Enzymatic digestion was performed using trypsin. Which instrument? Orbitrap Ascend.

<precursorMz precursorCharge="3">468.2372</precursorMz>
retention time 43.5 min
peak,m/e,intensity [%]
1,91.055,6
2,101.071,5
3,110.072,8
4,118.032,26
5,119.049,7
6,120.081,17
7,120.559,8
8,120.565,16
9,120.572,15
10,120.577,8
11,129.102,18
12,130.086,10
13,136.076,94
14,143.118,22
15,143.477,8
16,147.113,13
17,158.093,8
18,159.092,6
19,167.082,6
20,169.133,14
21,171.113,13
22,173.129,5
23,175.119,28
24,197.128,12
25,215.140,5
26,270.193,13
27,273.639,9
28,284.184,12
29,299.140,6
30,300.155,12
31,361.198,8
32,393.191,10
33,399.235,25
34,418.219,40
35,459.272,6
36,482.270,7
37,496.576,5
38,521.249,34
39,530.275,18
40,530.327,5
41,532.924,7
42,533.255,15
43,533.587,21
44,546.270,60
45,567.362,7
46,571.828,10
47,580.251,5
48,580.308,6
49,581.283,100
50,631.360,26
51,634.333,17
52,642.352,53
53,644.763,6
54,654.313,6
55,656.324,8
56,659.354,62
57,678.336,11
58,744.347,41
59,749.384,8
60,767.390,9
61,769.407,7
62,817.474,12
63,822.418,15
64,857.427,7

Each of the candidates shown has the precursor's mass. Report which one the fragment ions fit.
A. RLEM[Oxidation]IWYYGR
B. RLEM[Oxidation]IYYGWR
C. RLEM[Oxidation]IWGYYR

Which one? B, RLEM[Oxidation]IYYGWR.

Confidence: 0.99
Peak assignments: imm. Y (136.076) | y1-NH3 (158.093) | imm. W (159.092) | y1 (175.119) | b2 (270.193) | b4²⁺ (273.639) | y2 (361.198) | b3 (399.235) | y3 (418.219) | b4-CH4SO (482.270) | b4 (546.270) | y4 (581.283) | a5 (631.360) | b5 (659.354) | y5 (744.347) | b6 (822.418) | y6 (857.427)